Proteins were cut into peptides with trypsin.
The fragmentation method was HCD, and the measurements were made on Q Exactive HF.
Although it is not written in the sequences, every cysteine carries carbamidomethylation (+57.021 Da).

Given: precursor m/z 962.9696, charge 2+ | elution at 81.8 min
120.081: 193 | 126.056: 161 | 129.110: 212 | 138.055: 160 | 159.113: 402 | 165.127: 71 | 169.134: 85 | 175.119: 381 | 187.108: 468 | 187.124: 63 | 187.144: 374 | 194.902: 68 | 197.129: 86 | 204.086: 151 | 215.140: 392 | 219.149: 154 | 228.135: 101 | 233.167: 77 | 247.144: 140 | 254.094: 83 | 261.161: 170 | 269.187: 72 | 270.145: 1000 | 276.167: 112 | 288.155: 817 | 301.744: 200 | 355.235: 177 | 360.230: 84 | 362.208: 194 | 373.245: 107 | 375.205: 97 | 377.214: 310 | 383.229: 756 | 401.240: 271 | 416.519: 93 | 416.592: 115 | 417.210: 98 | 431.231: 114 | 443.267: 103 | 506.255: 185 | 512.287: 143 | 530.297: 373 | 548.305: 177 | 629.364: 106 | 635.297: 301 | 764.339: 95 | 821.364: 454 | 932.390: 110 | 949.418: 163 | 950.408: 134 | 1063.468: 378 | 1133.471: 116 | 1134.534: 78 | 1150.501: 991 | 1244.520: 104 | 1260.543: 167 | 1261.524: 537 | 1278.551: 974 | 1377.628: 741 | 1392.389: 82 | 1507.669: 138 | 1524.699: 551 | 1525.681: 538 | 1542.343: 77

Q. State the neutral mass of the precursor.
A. Evaluating 2 × (m/z − 1.00728) gives 1923.925 Da.

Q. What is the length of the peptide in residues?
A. Peptide length = 17 residues.

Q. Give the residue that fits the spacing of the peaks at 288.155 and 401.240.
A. Taking the difference yields 113.085, in agreement with leucine or isoleucine (L/I), residue mass 113.084.

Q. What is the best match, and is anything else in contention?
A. SVTIFVQSNQGEEETTR [almost certain, 99%]

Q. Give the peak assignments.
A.
m/z 120.081: imm F
m/z 159.113: a2
m/z 175.119: y1
m/z 187.108: b2
m/z 187.144: int. TI-CO
m/z 197.129: int. TI-H2O
m/z 215.140: int. TI
m/z 219.149: int. FV-CO
m/z 228.135: int. VQ
m/z 233.167: int. IF-CO
m/z 247.144: int. FV
m/z 261.161: int. IF
m/z 270.145: b3-H2O
m/z 276.167: y2
m/z 288.155: b3
m/z 360.230: int. IFV
m/z 362.208: int. TIF
m/z 373.245: a4
m/z 375.205: int. FVQ
m/z 377.214: y3
m/z 383.229: b4-H2O
m/z 401.240: b4
m/z 506.255: y4
m/z 530.297: b5-H2O
m/z 548.305: b5
m/z 629.364: b6-H2O
m/z 635.297: y5
m/z 764.339: y6
m/z 821.364: y7
m/z 932.390: y8-NH3
m/z 949.418: y8
m/z 1063.468: y9
m/z 1133.471: y10-NH3
m/z 1150.501: y10
m/z 1260.543: y11-H2O
m/z 1261.524: y11-NH3
m/z 1278.551: y11
m/z 1377.628: y12
m/z 1507.669: y13-NH3
m/z 1524.699: y13

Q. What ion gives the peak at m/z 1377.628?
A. At m/z 1377.628: y12, corresponding to the last 12 residues (VQSNQGEEETTR), charge 1+.

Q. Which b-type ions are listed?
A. b2, b3, b4 and b5.

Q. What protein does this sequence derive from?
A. Thioredoxin-like protein 1 (TXNL1, O43396), residues 243 to 259.

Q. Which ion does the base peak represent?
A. At m/z 270.145 the ion is b3-H2O, which denotes the first 3 residues (SVT), charge 1+ after loss of water.